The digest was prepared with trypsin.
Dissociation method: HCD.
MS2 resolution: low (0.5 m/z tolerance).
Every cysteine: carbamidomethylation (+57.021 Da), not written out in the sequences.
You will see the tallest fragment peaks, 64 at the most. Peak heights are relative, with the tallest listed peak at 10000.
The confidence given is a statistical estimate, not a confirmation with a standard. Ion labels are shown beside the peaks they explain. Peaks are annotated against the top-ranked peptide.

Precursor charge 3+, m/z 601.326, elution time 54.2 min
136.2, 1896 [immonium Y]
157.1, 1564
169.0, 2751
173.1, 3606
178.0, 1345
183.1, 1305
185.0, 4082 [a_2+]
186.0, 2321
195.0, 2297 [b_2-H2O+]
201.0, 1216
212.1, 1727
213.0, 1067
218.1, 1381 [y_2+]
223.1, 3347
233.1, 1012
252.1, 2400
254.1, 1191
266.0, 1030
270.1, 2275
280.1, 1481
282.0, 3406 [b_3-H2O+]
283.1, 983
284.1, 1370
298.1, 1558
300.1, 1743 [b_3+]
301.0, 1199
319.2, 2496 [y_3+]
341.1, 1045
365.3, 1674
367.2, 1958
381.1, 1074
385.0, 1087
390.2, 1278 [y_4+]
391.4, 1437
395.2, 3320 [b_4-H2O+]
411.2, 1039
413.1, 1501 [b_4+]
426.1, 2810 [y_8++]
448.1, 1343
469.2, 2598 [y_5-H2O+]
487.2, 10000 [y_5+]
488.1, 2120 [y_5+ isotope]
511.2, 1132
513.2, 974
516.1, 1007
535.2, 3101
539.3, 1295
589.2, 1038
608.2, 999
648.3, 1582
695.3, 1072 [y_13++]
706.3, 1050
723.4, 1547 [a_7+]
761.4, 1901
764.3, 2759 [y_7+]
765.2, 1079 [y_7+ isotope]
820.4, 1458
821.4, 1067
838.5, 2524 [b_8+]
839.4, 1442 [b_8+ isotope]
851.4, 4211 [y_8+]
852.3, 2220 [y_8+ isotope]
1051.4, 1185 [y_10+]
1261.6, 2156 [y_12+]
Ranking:
* DPSLKPLSISYNPATAK, 0.99
Modified residues: none
Theoretical neutral mass: 1800.9622 Da
Intensity explained: 50%
Neutral mass: 1800.956 Da